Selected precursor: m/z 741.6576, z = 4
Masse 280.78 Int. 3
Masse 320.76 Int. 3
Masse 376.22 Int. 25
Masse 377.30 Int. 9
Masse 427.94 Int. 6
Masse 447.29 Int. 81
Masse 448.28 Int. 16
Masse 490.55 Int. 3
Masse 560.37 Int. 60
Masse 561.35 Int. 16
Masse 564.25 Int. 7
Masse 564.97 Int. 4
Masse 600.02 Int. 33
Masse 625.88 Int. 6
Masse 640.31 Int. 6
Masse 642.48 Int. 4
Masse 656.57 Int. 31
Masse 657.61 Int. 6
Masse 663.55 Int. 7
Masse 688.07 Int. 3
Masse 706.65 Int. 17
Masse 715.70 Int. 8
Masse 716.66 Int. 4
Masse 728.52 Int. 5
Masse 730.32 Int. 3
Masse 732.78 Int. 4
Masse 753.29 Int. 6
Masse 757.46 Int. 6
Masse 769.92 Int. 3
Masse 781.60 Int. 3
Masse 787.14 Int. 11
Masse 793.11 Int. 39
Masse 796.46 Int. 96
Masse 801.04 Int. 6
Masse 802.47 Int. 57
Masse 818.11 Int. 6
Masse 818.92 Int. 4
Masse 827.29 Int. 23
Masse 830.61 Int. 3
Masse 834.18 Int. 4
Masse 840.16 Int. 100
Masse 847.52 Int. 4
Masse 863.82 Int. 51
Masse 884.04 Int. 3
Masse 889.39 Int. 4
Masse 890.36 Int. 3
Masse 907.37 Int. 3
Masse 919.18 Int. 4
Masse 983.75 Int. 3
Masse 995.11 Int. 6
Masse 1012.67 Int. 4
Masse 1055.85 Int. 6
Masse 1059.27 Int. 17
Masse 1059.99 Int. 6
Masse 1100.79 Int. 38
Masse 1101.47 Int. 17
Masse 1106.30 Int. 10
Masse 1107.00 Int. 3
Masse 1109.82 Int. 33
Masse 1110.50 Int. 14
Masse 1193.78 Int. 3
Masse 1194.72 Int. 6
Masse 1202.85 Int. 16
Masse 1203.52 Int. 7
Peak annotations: b3++ 320.76, y1+ 376.22, y2+ 447.29, y2+ iso1 448.28, y3+ 560.37, y3+ iso1 561.35, b9++ 600.02, b3+ 640.31, b10++ 656.57, b17+++ 706.65, y4-H2O+ 728.52, b4+ 753.29, b19+++ 802.47, y12++ 827.29, b20+++ 840.16, y5+ 847.52, b21+++ 863.82, y14++ 919.18, y15++ 983.75, b17++ 1059.27, b18-H2O++ 1100.79, y18++ 1106.30, b18++ 1109.82, b8-NH3+ 1110.50, b19++ 1202.85
Best hit: [+229.1629]-LC[+57.0215]HITSGEALPLDHTLETWIAK[+229.1629] 0.99
Chemical formula: C128[13C]8H217N31[15N]2O38S | Precursor mass error: +0.7 ppm | Matched intensity: 67% | Bonds covered: 11 of 21 | From protein: AN1-type zinc finger protein 1 (ZFAND1, Q8TCF1) | Protein positions: 216-237 | Protein's organism: Homo sapiens | Neutral mass: 2962.601 Da | Order not shown by the fragments: L1-H3, T5-G7, P11-E17

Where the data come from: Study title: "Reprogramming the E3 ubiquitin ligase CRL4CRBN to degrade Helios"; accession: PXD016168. Sample: Homo sapiens. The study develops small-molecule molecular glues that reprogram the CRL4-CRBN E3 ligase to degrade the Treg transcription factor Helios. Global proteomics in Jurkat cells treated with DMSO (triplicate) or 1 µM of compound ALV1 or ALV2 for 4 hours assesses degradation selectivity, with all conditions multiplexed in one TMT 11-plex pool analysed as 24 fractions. The sample: run type: fraction series; strain: Jurkat; material: cells; health: T-cell acute lymphoblastic leukemia cell line; time: 4 hours; tmt channels: vehicle (DMSO) x3, ALV1 1 µM, ALV2 1 µM; fraction: 4. The digestion used trypsin. Spectra were acquired by CID fragmentation; the instrument was Orbitrap Fusion Lumos. Fragment masses are of low resolution, good to about 0.5 m/z.